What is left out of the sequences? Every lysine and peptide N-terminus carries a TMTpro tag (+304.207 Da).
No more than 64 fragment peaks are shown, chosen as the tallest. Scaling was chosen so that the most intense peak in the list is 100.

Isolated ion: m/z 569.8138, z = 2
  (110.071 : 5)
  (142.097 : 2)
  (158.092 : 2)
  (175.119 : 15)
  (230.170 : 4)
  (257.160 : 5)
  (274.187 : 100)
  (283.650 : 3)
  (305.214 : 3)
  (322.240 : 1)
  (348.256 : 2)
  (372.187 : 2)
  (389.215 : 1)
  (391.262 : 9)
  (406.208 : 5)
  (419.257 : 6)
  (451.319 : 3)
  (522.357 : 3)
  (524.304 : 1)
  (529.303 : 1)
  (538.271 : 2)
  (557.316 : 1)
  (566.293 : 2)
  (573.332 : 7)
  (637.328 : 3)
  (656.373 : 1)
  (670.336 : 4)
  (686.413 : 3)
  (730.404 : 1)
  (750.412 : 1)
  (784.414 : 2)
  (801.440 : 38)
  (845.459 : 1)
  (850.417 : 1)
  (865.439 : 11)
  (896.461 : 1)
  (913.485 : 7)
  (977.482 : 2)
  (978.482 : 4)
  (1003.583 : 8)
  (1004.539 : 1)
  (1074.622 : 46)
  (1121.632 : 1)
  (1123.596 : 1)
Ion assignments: 175.119 is y1+ | 274.187 is y2+ | 389.215 is y3+ | 573.332 is y5+ | 419.257 is b1+ | 566.293 is b2+ | 637.328 is b3+ | 750.412 is b4+ | 865.439 is b5+ | 158.092 is y1-NH3+ | 257.160 is y2-NH3+ | 372.187 is y3-NH3+ | 656.373 is y6-CH4SO+ | 686.413 is b4-CH4SO+ | 801.440 is b5-CH4SO+ | 391.262 is a1+ | 305.214 is intact tag
Top candidate: NM[+15.9949]ALDVR
Certainty: 0.99
Alternative assignments: none
PTMs: oxidation on M2
Precursor mass error: -0.6 ppm
Cleavages seen: 6 of 6
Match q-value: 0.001
Observed mass: 1137.613 Da
Residues the ladder does not order: none

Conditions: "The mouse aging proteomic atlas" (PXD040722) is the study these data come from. Taxonomy: Mus musculus. Conditions of this sample: strain: C57BL/6J; genotype: wild type; mixed in run: ages 6, 15, 24 and 30 months. The protein sample was treated with trypsin for digestion. Instrument of acquisition: Orbitrap Fusion Lumos.